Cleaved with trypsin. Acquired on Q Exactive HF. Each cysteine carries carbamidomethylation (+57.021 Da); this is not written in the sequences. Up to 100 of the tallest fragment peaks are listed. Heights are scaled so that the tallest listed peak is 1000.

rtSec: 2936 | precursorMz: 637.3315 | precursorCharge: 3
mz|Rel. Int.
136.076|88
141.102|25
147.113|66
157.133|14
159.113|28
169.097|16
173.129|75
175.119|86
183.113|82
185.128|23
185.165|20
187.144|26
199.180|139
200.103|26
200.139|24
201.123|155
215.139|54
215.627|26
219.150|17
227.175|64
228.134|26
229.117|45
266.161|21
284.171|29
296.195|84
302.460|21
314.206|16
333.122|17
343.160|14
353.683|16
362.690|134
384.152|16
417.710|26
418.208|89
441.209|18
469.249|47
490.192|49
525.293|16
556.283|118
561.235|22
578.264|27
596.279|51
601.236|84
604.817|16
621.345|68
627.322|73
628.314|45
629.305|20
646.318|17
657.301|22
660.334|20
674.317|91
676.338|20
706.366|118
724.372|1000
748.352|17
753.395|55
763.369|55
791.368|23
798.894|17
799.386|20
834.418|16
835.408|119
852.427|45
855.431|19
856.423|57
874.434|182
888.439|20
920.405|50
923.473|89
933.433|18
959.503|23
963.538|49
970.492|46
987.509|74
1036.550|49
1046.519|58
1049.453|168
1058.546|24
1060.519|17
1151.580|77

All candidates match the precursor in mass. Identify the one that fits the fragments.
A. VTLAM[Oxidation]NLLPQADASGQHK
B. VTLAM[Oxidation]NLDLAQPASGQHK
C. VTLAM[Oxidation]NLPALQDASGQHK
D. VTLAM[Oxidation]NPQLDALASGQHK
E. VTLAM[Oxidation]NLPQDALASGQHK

B, namely VTLAM[Oxidation]NLDLAQPASGQHK. b and y ion matches: 12 for A, 20 for B, 12 for C, 11 for D and 12 for E.

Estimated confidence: 0.99
Ion assignments: 724.372 y7; 874.434 b8; 201.123 b2; 362.690 y7++; 835.408 y8-NH3; 706.366 y7-H2O; 556.283 y5; 418.208 y8-NH3++; 923.473 y9; 296.195 b3-H2O; 183.113 b2-H2O; 1151.580 y11; 173.129 a2; 987.509 b9; 627.322 y6; 147.113 y1; 856.423 b8-H2O; 763.369 y14++; 215.139 int TL; 490.192 int M[Oxidation]NLD; 1036.550 y10; 469.249 y4; 970.492 b9-NH3; 852.427 y8; 229.117 int LD; 628.314 b6-H2O; 284.171 y2; 578.264 int PASGQH; 187.144 int TL-CO; 200.103 int AQ; 228.134 int NL; 417.710 y8-H2O++; 141.102 int PA-CO; 1058.546 b10; 200.139 int NL-CO; 185.128 int LA; 266.161 y2-H2O; 629.305 b6-NH3; 855.431 y16++; 441.209 int PASGQ; 333.122 int AM[Oxidation]N; 646.318 b6; 798.894 y15++; 834.418 y8-H2O; 353.683 y7-H2O++; 169.097 int PA; 314.206 b3; 343.160 int NLD; 157.133 int LA-CO
Apparently also in the isolation window: LIEEDGEAFPR, 2+, precursor 638.31. Ions: 175.119 y1; 227.175 b2; 676.338 y6; 791.368 y7; 920.405 y8; 1049.453 y9